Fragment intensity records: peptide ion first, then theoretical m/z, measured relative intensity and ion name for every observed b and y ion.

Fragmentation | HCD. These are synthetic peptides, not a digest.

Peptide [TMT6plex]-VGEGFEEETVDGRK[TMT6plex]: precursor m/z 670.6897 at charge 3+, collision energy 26
m/z:295.2028; ab:100; annotation:y3^2
m/z:329.2386; ab:11; annotation:b1
m/z:352.7163; ab:3; annotation:y4^2
m/z:376.2757; ab:6; annotation:y1
m/z:386.2601; ab:2; annotation:b2
m/z:402.2505; ab:2; annotation:y5^2
m/z:452.7743; ab:27; annotation:y6^2
m/z:515.3027; ab:9; annotation:b3
m/z:517.2956; ab:17; annotation:y7^2
m/z:581.8169; ab:14; annotation:y8^2
m/z:589.3983; ab:4; annotation:y3
m/z:646.3382; ab:5; annotation:y9^2
m/z:704.4252; ab:1; annotation:y4
m/z:719.3926; ab:5; annotation:b5
m/z:719.8724; ab:2; annotation:y10^2
m/z:748.3831; ab:18; annotation:y11^2
m/z:812.9044; ab:3; annotation:y12^2
m/z:817.8966; ab:5; annotation:b13^2
m/z:841.4152; ab:27; annotation:y13^2
m/z:848.4351; ab:10; annotation:b6
m/z:977.4777; ab:9; annotation:b7
m/z:1106.5204; ab:10; annotation:b8
m/z:1207.5680; ab:2; annotation:b9
m/z:1421.6633; ab:22; annotation:b11

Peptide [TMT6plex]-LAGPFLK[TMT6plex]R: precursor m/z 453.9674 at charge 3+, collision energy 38
m/z:175.1190; ab:57; annotation:y1
m/z:266.6920; ab:2; annotation:y2^2
m/z:323.2341; ab:3; annotation:y3^2
m/z:343.2543; ab:24; annotation:b1
m/z:414.2914; ab:21; annotation:b2
m/z:445.2947; ab:7; annotation:y5^2
m/z:471.3128; ab:100; annotation:b3
m/z:473.8054; ab:12; annotation:y6^2
m/z:509.3240; ab:34; annotation:y7^2
m/z:532.3768; ab:2; annotation:y2
m/z:568.3656; ab:2; annotation:b4
m/z:593.3916; ab:25; annotation:b7^2
m/z:645.4609; ab:1; annotation:y3
m/z:715.4340; ab:20; annotation:b5
m/z:828.5181; ab:4; annotation:b6
m/z:889.5821; ab:2; annotation:y5
m/z:946.6036; ab:3; annotation:y6
m/z:1017.6407; ab:5; annotation:y7

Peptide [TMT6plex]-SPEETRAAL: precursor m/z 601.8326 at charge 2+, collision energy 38
m/z:132.1019; ab:11; annotation:y1
m/z:203.1390; ab:16; annotation:y2
m/z:274.1761; ab:2; annotation:y3
m/z:317.2022; ab:100; annotation:b1
m/z:414.2550; ab:2; annotation:b2
m/z:430.2773; ab:5; annotation:y4
m/z:443.7351; ab:6; annotation:y8^2
m/z:465.2481; ab:56; annotation:b6^2
m/z:500.7667; ab:12; annotation:b7^2
m/z:531.3250; ab:86; annotation:y5
m/z:536.2852; ab:21; annotation:b8^2
m/z:543.2976; ab:40; annotation:b3
m/z:660.3675; ab:18; annotation:y6
m/z:672.3402; ab:72; annotation:b4
m/z:773.3879; ab:17; annotation:b5
m/z:789.4101; ab:4; annotation:y7
m/z:886.4629; ab:62; annotation:y8

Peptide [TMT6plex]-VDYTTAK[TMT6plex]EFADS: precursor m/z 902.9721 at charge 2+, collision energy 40
m/z:329.2386; ab:32; annotation:b1
m/z:444.2656; ab:100; annotation:b2
m/z:607.3289; ab:20; annotation:b3
m/z:619.3633; ab:12; annotation:b7^2
m/z:683.8846; ab:15; annotation:b8^2
m/z:708.3766; ab:16; annotation:b4
m/z:757.4188; ab:7; annotation:b9^2
m/z:792.9373; ab:2; annotation:b10^2
m/z:809.4243; ab:12; annotation:b5
m/z:850.4508; ab:9; annotation:b11^2
m/z:880.4614; ab:11; annotation:b6
m/z:925.4828; ab:5; annotation:y6
m/z:996.5200; ab:4; annotation:y7
m/z:1097.5676; ab:4; annotation:y8
m/z:1198.6154; ab:3; annotation:y9
m/z:1361.6786; ab:3; annotation:y10
m/z:1476.7056; ab:1; annotation:y11

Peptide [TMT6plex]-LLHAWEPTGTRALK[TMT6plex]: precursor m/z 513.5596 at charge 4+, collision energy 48
m/z:297.2023; ab:27; annotation:b3^2
m/z:332.7208; ab:4; annotation:b4^2
m/z:343.2543; ab:78; annotation:b1
m/z:376.2757; ab:21; annotation:y1
m/z:437.7872; ab:4; annotation:y6^2
m/z:456.3383; ab:100; annotation:b2
m/z:488.3111; ab:7; annotation:y7^2
m/z:489.3598; ab:10; annotation:y2
m/z:490.2818; ab:2; annotation:b6^2
m/z:536.8375; ab:22; annotation:y8^2
m/z:560.3969; ab:11; annotation:y3
m/z:593.3973; ab:16; annotation:b3
m/z:601.3588; ab:4; annotation:y9^2
m/z:664.4344; ab:7; annotation:b4
m/z:694.3984; ab:2; annotation:y10^2
m/z:1072.6676; ab:1; annotation:y8

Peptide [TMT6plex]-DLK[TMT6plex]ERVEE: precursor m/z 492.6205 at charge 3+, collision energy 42
m/z:148.0604; ab:26; annotation:y1
m/z:277.1030; ab:5; annotation:y2
m/z:345.1971; ab:75; annotation:b1
m/z:408.2732; ab:100; annotation:b3^2
m/z:458.2812; ab:18; annotation:b2
m/z:472.7945; ab:71; annotation:b4^2
m/z:509.7902; ab:5; annotation:y6^2
m/z:532.2725; ab:23; annotation:y4
m/z:566.3322; ab:53; annotation:y7^2
m/z:600.3793; ab:3; annotation:b6^2

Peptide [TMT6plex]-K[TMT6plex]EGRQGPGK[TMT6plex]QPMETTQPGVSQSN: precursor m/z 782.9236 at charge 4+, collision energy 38
m/z:133.0608; ab:15; annotation:y1
m/z:220.0928; ab:21; annotation:y2
m/z:348.1514; ab:2; annotation:y3
m/z:435.1834; ab:3; annotation:y4
m/z:465.3003; ab:3; annotation:b4^2
m/z:585.3595; ab:6; annotation:b10^3
m/z:587.4281; ab:2; annotation:b1
m/z:661.3906; ab:4; annotation:b12^3
m/z:688.3260; ab:11; annotation:y7
m/z:704.4048; ab:16; annotation:b13^3
m/z:716.4707; ab:5; annotation:b2
m/z:738.0873; ab:14; annotation:b14^3
m/z:771.7699; ab:30; annotation:b15^3
m/z:814.4561; ab:100; annotation:b16^3
m/z:846.8070; ab:4; annotation:b17^3
m/z:865.8142; ab:57; annotation:b18^3
m/z:877.5356; ab:6; annotation:b10^2
m/z:898.8370; ab:9; annotation:b19^3
m/z:927.8477; ab:5; annotation:b20^3
m/z:1056.1035; ab:3; annotation:b13^2
m/z:1106.6274; ab:5; annotation:b14^2
m/z:1157.1512; ab:3; annotation:b15^2
m/z:1221.1805; ab:14; annotation:b16^2

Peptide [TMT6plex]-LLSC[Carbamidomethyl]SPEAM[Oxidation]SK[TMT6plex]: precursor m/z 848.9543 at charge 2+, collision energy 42
m/z:343.2543; ab:100; annotation:b1
m/z:376.2757; ab:41; annotation:y1
m/z:456.3383; ab:43; annotation:b2
m/z:463.3078; ab:28; annotation:y2
m/z:543.3704; ab:24; annotation:b3
m/z:610.3431; ab:1; annotation:y3
m/z:681.3802; ab:1; annotation:y4
m/z:703.4010; ab:15; annotation:b4
m/z:790.4330; ab:15; annotation:b5
m/z:907.4756; ab:1; annotation:y6
m/z:1016.5284; ab:8; annotation:b7
m/z:1087.5656; ab:4; annotation:b8

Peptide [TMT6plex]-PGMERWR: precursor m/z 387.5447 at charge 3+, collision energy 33
m/z:175.1190; ab:59; annotation:y1
m/z:259.1533; ab:28; annotation:y3^2
m/z:323.6746; ab:3; annotation:y4^2
m/z:361.1983; ab:34; annotation:y2
m/z:384.2444; ab:100; annotation:b2
m/z:389.1949; ab:2; annotation:y5^2
m/z:400.7180; ab:44; annotation:b5^2
m/z:417.7056; ab:8; annotation:y6^2
m/z:515.2849; ab:29; annotation:b3
m/z:517.2994; ab:4; annotation:y3
m/z:644.3275; ab:9; annotation:b4
m/z:646.3420; ab:2; annotation:y4
m/z:834.4039; ab:2; annotation:y6

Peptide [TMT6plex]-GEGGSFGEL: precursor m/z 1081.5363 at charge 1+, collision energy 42
m/z:132.1019; ab:3; annotation:y1
m/z:287.1917; ab:100; annotation:b1
m/z:416.2343; ab:99; annotation:b2
m/z:473.2557; ab:65; annotation:b3
m/z:530.2772; ab:85; annotation:b4
m/z:617.3092; ab:71; annotation:b5
m/z:764.3776; ab:20; annotation:b6
m/z:821.3991; ab:14; annotation:b7
m/z:950.4417; ab:8; annotation:b8